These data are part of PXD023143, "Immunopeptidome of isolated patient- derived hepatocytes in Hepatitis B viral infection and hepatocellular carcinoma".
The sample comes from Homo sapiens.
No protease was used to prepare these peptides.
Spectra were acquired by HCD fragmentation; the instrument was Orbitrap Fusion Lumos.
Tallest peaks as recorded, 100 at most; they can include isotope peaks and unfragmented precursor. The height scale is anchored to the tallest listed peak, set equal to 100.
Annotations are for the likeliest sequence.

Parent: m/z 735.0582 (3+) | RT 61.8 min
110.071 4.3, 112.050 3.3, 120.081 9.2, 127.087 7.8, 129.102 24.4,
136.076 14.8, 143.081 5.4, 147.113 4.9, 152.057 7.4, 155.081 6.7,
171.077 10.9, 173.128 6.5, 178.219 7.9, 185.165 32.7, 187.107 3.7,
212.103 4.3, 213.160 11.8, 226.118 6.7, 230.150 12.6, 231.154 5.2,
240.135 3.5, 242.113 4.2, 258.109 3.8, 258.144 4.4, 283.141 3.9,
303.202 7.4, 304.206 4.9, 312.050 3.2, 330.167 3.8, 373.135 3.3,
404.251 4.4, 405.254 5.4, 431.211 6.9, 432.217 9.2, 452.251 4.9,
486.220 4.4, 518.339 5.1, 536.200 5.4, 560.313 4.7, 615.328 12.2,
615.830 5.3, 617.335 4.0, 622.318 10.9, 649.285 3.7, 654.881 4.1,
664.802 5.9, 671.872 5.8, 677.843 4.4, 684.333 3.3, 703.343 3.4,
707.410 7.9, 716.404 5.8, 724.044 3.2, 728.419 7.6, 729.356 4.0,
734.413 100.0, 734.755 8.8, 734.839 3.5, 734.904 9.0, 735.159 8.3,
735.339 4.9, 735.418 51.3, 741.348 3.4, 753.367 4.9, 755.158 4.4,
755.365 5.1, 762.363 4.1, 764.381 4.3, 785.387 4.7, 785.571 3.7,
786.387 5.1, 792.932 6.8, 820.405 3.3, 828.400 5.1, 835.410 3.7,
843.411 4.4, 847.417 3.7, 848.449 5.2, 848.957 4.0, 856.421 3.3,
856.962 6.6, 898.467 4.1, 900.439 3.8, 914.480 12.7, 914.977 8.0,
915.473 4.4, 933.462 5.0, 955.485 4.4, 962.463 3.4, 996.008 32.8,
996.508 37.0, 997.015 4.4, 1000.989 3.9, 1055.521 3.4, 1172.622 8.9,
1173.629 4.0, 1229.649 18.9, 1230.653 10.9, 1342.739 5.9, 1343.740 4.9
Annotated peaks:
  129.10 y1-18
  136.08 Imm-Y
  147.11 y1
  185.17 a2
  213.16 b2
  230.15 y4^2
  242.11 internal GPS
  258.14 y2-17
  373.14 internal DQE
  486.22 internal DQEL
  536.20 internal YDQE
  615.33 y12^2
  615.83 y12^2 13C
  671.87 y13^2
  728.42 y14^2
  764.38 b14-18^2
  792.93 y15^2
  848.45 y16-17^2
  848.96 y16-17^2 13C
  856.96 y16^2
  914.48 y17^2
  914.98 y17^2 13C
  915.47 y17^2 13C2
  996.01 y18^2
  996.51 y18^2 13C
  997.02 y18^2 13C2
  1172.62 y11
  1173.63 y11 13C
  1229.65 y12
  1230.65 y12 13C
  1342.74 y13
  1343.74 y13 13C
First choice: LVYDQELLGPSDKSQAALQK (99%)
Molecular formula: C97H159N25O33; Calculated mass: 2202.1532 Da; Precursor error: -0.2 ppm; Cleavages seen: 10 of 19; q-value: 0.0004; Order taken from the database: L1-V2, P10-A16, A17-Q19